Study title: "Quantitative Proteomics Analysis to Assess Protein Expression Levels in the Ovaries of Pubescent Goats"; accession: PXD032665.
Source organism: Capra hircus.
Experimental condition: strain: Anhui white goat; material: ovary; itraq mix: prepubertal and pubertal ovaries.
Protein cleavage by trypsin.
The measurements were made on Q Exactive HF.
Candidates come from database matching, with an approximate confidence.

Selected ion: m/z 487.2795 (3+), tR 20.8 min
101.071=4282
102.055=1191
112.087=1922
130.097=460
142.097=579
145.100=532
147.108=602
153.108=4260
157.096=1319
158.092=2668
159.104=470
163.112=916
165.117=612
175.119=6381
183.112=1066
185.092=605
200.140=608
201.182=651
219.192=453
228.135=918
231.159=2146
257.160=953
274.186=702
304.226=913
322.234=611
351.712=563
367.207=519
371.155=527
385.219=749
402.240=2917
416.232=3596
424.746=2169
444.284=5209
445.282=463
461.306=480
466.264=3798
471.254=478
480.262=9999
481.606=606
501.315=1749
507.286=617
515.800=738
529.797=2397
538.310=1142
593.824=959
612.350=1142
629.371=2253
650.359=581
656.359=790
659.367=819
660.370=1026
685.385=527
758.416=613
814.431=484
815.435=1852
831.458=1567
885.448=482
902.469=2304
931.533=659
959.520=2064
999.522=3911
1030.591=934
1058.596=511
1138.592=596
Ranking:
- (itraq8)-RPSGEQVQVR - 99%
PTMs: an iTRAQ 8-plex tag on the N-terminus; Chemical formula: C54[13C]7H106N21[15N]O19; Monoisotopic mass: 1458.8210 Da; Error: -2.9 ppm; Intensity explained: 68%; Bonds covered: 9 of 9; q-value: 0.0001; Precursor neutral mass: 1458.817 Da; Residues whose order the peaks leave open: none
Peak identities:
101.071=4282 <immonium Q>
102.055=1191 <immonium E>
112.087=1922 <immonium R-NH3>
130.097=460 <unassigned>
142.097=579 <unassigned>
145.100=532 <unassigned>
147.108=602 <unassigned>
153.108=4260 <unassigned>
157.096=1319 <internal PS-CO>
158.092=2668 <y1-NH3>
159.104=470 <unassigned>
163.112=916 <unassigned>
165.117=612 <unassigned>
175.119=6381 <y1>
183.112=1066 <unassigned>
185.092=605 <internal PS>
200.140=608 <internal QV-CO>
201.182=651 <unassigned>
219.192=453 <unassigned>
228.135=918 <internal QV>
231.159=2146 <b1++>
257.160=953 <y2-NH3>
274.186=702 <y2>
304.226=913 <unassigned>
322.234=611 <unassigned>
351.712=563 <b4++>
367.207=519 <unassigned>
371.155=527 <internal PSGE>
385.219=749 <y3-NH3>
402.240=2917 <y3>
416.232=3596 <b5++>
424.746=2169 <unassigned>
444.284=5209 <unassigned>
445.282=463 <unassigned>
461.306=480 <b1>
466.264=3798 <unassigned>
471.254=478 <b6-H2O++>
480.262=9999 <b6++>
481.606=606 <precursor-NH3+++>
501.315=1749 <y4>
507.286=617 <unassigned>
515.800=738 <unassigned>
529.797=2397 <b7++>
538.310=1142 <unassigned>
593.824=959 <b8++>
612.350=1142 <y5-NH3>
629.371=2253 <y5>
650.359=581 <unassigned>
656.359=790 <unassigned>
659.367=819 <unassigned>
660.370=1026 <unassigned>
685.385=527 <b4-NH3>
758.416=613 <y6>
814.431=484 <b5-NH3>
815.435=1852 <y7>
831.458=1567 <b5>
885.448=482 <y8-NH3>
902.469=2304 <y8>
931.533=659 <unassigned>
959.520=2064 <b6>
999.522=3911 <y9>
1030.591=934 <a7>
1058.596=511 <b7>
1138.592=596 <unassigned>